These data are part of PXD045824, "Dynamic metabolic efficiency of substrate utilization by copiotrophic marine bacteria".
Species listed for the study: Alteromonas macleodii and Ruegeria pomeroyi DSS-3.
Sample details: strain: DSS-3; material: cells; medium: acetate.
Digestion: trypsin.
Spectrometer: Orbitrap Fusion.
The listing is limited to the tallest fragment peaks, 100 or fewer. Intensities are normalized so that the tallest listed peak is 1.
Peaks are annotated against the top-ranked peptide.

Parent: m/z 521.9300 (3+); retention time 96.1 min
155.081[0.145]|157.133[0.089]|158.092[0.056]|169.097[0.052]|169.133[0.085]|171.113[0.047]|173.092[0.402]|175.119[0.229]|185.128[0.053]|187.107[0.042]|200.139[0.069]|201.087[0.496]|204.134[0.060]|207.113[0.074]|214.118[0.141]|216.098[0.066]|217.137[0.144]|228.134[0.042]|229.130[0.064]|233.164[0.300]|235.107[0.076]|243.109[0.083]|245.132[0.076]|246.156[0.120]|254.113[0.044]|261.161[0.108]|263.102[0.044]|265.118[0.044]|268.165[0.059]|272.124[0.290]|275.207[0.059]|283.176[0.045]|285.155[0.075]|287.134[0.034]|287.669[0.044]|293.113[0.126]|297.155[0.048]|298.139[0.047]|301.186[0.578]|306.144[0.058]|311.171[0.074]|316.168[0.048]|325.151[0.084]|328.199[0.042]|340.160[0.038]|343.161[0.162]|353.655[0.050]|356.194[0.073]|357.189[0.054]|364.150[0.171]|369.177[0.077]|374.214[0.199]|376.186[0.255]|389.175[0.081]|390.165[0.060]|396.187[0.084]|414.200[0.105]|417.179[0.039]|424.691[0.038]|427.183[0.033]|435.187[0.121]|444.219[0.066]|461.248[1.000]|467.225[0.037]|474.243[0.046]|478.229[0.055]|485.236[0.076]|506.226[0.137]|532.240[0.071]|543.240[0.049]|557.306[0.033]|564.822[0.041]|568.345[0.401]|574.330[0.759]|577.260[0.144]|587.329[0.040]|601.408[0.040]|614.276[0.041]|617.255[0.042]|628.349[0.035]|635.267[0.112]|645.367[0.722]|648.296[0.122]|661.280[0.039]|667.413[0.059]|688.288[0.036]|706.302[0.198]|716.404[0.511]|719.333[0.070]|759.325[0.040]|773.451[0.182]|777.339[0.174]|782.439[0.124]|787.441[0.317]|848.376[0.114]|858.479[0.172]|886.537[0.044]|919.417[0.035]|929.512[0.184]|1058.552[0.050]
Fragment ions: {"y4": 461.248, "y5": 574.330, "y6": 645.367, "y7": 716.404, "b2": 201.087, "a2": 173.092, "y8": 787.441, "b3": 272.124, "y1": 175.119, "y3": 374.214, "b7": 706.302, "y10": 929.512, "b8": 777.339, "y9": 858.479, "int AYE": 364.150, "b4": 343.161, "int AAA": 214.118, "b5": 506.226, "int YE": 293.113, "int EAAY": 435.187, "y2": 246.156, "b9": 848.376, "b6": 635.267, "int AL-28": 157.133, "b4-18": 325.151, "int AY": 235.107, "int AAAA": 285.155, "int AY-28": 207.113, "y4-17": 444.219, "int SQ": 216.098, "y2-17": 229.130, "int AAY": 306.144, "y1-17": 158.092, "a5": 478.229, "y3-17": 357.189, "int AL": 185.128, "y11": 1058.552, "int YE-28": 265.118, "b3-18": 254.113, "y5^2": 287.669, "b6-18": 617.255, "b8-18": 759.325, "b7-18": 688.288, "b10": 919.417, "int SQA": 287.134, "y5-17": 557.306}
Ranking:
1. AEAAYEAAAAALSQAR (confidence 99%)
Chemical formula: C66H106N20O24
Matched intensity: 62%
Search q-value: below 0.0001
Protein match: DNA repair protein RecN (recN, Q5LU51)
Position in protein: 351-366
Organism: Ruegeria pomeroyi
Measured neutral mass: 1562.768 Da
Residues whose order the peaks leave open: A1-E2